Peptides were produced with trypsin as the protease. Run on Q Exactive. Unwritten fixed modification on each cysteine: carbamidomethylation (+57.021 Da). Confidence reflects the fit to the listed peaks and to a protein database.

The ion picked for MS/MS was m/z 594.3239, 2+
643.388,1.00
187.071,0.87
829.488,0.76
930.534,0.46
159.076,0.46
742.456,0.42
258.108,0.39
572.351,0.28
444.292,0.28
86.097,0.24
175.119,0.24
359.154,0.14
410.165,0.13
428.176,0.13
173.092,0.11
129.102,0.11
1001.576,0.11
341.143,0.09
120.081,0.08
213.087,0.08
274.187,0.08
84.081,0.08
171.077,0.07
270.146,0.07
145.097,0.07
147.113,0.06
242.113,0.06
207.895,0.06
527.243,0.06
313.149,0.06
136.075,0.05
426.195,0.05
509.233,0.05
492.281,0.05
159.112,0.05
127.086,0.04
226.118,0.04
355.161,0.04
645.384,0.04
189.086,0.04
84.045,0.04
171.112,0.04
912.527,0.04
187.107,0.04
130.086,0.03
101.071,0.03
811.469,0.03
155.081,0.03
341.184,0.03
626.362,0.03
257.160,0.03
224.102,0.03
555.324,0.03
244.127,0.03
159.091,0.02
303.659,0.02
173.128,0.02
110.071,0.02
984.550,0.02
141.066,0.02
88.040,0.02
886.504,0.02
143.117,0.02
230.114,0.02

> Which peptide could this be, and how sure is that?
DAATSVAQGLVR - 99%

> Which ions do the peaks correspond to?
- 175.119: y1
- 274.187: y2
- 444.292: y4
- 572.351: y5
- 643.388: y6
- 742.456: y7
- 829.488: y8
- 930.534: y9
- 1001.576: y10
- 187.071: b2
- 258.108: b3
- 359.154: b4
- 257.160: y2-17
- 555.324: y5-17
- 626.362: y6-17
- 811.469: y8-18
- 912.527: y9-18
- 984.550: y10-17
- 492.281: y10-18(2+)
- 341.143: b4-18
- 428.176: b5-18
- 527.243: b6-18
- 88.040: a1
- 159.076: a2
- 230.114: a3
- 143.117: internal VA-28
- 145.097: internal AT-28
- 155.081: internal AT-18
- 159.112: internal SV-28
- 171.077: internal TS-18
- 171.112: internal VA
- 173.092: internal AT
- 187.107: internal SV
- 189.086: internal TS
- 226.118: internal AAT-18
- 244.127: internal AAT
- 84.045: imm. Q-17
- 86.097: imm. L/I
- 101.071: imm. Q

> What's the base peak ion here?
The m/z 643.388 peak is y6, meaning the last 6 residues (AQGLVR), charge 1+.

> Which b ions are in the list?
b2, b3 and b4.